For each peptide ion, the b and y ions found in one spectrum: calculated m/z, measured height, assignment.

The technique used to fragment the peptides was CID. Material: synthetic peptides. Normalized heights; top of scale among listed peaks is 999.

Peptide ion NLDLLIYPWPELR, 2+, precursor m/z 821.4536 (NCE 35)
288.20	20	y2
343.16	50	b3
456.25	80	b4
514.30	180	y4
569.33	270	b5
682.41	559	b6
700.38	50	y5
707.89	20	y11++
764.43	20	y12++
797.43	829	y6
845.48	280	b7
942.53	20	b8
960.49	999	y7
1073.58	270	y8
1128.61	110	b9
1186.66	110	y9
1299.75	20	y10
1414.77	20	y11

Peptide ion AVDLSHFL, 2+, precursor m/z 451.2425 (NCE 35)
171.11	250	b2
279.17	30	y2
286.14	130	b3
366.19	30	y6++
399.22	90	b4
416.23	70	y3
486.26	20	b5
503.26	220	y4
616.35	130	y5
623.31	30	b6
731.37	999	y6
770.38	40	b7

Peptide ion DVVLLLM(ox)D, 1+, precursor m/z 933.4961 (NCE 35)
281.08	30	y2
314.17	50	b3
394.16	130	y3
427.26	150	b4
507.25	170	y4
540.34	529	b5
620.33	340	y5
653.42	719	b6
719.40	180	y6
800.46	999	b7
818.47	50	y7

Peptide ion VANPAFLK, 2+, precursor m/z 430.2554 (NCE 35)
147.11	20	y1
171.11	310	b2
260.20	20	y2
285.16	180	b3
345.20	270	y6++
380.72	20	y7++
407.27	30	y3
453.25	10	b5
478.30	10	y4
575.36	549	y5
600.31	20	b6
689.40	999	y6
713.40	40	b7
760.44	140	y7

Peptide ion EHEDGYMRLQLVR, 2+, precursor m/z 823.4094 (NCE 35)
387.27	10	y3
511.18	30	b4
515.33	10	y4
568.20	999	b5
625.84	130	y10++
628.41	40	y5
686.82	10	b11++
690.36	30	y11++
736.35	20	b12++
758.89	420	y12++
784.52	20	y6
862.30	20	b7
1135.64	130	y9
1471.70	50	b12

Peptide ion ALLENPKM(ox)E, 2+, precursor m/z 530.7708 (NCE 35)
185.13	270	b2
295.10	250	y2
298.21	280	b3
382.17	300	y6++
383.73	60	b7++
423.19	130	y3
427.26	360	b4
438.71	999	y7++
457.24	170	b8++
495.25	140	y8++
520.24	759	y4
541.30	180	b5
634.29	879	y5
638.35	30	b6
763.33	599	y6
766.45	310	b7
876.41	649	y7
913.48	230	b8

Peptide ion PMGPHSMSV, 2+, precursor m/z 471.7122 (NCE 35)
205.12	360	y2
229.10	150	b2
260.62	300	b5++
286.12	40	b3
304.14	110	b6++
336.16	60	y3
357.67	30	y7++
369.66	260	b7++
383.17	30	b4
413.17	999	b8++
423.19	250	y4
520.23	500	b5
560.25	60	y5
607.27	50	b6
657.30	60	y6
714.32	509	y7
738.31	450	b7
825.34	190	b8
845.36	110	y8

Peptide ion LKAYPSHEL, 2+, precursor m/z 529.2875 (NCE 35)
242.19	240	b2
243.12	100	y4++
261.14	20	y2
313.22	80	b3
373.18	20	y6++
398.20	80	y3
399.22	80	b7++
408.70	20	y7++
463.74	599	b8++
472.75	490	y8++
476.29	300	b4
485.24	230	y4
573.34	20	b5
582.29	659	y5
660.37	20	b6
745.35	260	y6
797.43	140	b7
816.39	999	y7
926.47	20	b8
944.48	20	y8

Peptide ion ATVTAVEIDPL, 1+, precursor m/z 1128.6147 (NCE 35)
344.18	13	y3
373.21	26	b4
444.25	117	b5
457.27	52	y4
543.31	324	b6
586.31	78	y5
672.36	169	b7
685.38	117	y6
756.41	169	y7
857.46	117	y8
900.47	65	b9
956.53	65	y9
997.52	999	b10
1057.58	26	y10

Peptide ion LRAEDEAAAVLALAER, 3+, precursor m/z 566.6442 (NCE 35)
175.12	30	y1
244.65	10	y4++
304.16	350	y2
336.71	30	y6++
341.23	10	b3
357.67	50	b6++
375.20	579	y3
386.24	30	y7++
421.76	30	y8++
428.71	60	b8++
457.28	30	y9++
464.23	290	b9++
470.27	60	b4
488.28	529	y4
513.76	789	b10++
557.32	30	y11++
559.32	599	y5
570.31	50	b11++
605.82	989	b12++
662.37	999	b13++
672.40	390	y6
697.89	480	b14++
714.34	20	b6
762.41	190	b15++
771.47	80	y7
785.38	30	b7
842.51	40	y8
856.42	40	b8
913.55	20	y9
927.45	150	b9
1026.52	90	b10